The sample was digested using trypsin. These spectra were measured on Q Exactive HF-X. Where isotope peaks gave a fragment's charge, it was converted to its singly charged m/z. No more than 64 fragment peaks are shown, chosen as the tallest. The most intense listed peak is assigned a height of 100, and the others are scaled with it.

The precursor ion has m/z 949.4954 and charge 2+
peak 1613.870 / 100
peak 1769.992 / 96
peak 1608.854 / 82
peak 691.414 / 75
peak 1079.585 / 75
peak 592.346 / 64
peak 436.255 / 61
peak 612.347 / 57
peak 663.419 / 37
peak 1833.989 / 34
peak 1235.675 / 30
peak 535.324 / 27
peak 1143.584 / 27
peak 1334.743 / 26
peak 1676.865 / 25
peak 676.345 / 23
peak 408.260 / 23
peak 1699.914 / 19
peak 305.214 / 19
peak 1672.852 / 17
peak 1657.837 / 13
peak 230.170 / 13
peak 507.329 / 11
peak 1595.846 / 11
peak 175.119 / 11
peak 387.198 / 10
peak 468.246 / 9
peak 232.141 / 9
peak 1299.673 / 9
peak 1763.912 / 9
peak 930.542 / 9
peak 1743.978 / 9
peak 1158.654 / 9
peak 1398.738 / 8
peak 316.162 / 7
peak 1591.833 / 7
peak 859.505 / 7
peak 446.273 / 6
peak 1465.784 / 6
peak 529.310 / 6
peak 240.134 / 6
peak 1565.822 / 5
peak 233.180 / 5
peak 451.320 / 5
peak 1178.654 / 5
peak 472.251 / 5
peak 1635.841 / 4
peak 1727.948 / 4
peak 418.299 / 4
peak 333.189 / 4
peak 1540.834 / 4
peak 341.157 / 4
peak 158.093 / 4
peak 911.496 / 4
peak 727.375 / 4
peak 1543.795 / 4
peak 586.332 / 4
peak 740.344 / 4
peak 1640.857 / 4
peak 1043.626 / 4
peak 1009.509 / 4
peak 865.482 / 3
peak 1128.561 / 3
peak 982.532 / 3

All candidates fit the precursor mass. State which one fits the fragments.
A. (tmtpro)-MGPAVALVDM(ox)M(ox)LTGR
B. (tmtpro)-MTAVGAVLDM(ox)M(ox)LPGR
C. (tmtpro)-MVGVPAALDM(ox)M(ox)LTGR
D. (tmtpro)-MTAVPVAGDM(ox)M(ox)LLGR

Answer: C
b and y ions with a match: 9 for A, 3 for B, 14 for C and 3 for D.

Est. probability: 0.99
Explained peaks:
175.119,y1
232.141,y2
333.189,y3
446.273,y4
740.344,y6
436.255,b1
535.324,b2
592.346,b3
691.414,b4
859.505,b6
930.542,b7
1043.626,b8
1158.654,b9
1565.822,b12
158.093,y1-NH3
316.162,y3-NH3
529.310,y5-CH4SO
676.345,y6-CH4SO
1143.584,y11-CH4SO
1299.673,y13-CH4SO
1398.738,y14-CH4SO
408.260,a1
507.329,a2
663.419,a4
240.134,int(PAA)
468.246,int(PAALD)
305.214,cleaved tag